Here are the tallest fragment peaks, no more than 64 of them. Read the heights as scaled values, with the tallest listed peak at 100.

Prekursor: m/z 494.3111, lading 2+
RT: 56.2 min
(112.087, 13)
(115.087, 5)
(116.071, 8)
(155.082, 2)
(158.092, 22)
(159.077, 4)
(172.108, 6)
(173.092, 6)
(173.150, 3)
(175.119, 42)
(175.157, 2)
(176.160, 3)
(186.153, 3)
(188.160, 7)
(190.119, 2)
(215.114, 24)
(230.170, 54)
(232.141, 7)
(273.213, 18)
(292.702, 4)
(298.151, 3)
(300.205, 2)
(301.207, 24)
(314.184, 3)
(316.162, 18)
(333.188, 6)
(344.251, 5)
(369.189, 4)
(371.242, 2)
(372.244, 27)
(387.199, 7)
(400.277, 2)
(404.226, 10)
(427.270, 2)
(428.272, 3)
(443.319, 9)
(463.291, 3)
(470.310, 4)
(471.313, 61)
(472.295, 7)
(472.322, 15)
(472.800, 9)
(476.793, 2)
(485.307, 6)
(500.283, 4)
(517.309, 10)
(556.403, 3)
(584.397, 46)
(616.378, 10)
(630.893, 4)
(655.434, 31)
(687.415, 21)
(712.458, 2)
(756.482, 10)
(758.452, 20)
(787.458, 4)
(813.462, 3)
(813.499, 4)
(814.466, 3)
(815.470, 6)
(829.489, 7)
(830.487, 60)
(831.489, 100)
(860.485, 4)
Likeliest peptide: (tmt)-AAVIATGR
How sure: 99%
Alternative assignments: nothing close
PTMs: a TMT 6/10/11-plex tag on the N-terminus | Mass error: +0.1 ppm | Explained intensity: 63% | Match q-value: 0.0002 | Source protein: Malate dehydrogenase (Oxaloacetate decarboxylating) (Synpcc7942_1297, Q31NP2) | Residues the ladder does not order: none
Peak identities: {"175.119": "y1", "232.141": "y2", "333.188": "y3", "404.226": "y4", "517.309": "y5", "616.378": "y6", "687.415": "y7", "301.207": "b1", "372.244": "b2", "471.313": "b3", "584.397": "b4", "655.434": "b5", "756.482": "b6", "813.499": "b7", "158.092": "y1-NH3", "215.114": "y2-NH3", "316.162": "y3-NH3", "387.199": "y4-NH3", "500.283": "y5-NH3", "273.213": "a1", "344.251": "a2", "443.319": "a3", "556.403": "a4", "485.307": "parent-H2O(2+)", "155.082": "internal AT-H2O", "159.077": "internal TG", "173.092": "internal AT", "112.087": "imm R-NH3", "230.170": "tag ion", "472.322": "b3 13C"}

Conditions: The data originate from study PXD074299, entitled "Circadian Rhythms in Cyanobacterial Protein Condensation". The origin of the sample is Synechococcus elongatus PCC 7942 = FACHB-805. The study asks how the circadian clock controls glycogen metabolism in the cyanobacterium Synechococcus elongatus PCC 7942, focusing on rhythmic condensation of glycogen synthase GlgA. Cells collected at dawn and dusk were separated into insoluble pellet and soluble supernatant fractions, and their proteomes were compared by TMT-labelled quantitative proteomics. Experimental condition: strain: PCC 7942; time: dusk; extract: insoluble pellet fraction. enzyme=trypsin. Mass spectrometer Orbitrap Fusion Lumos, fragmentation HCD.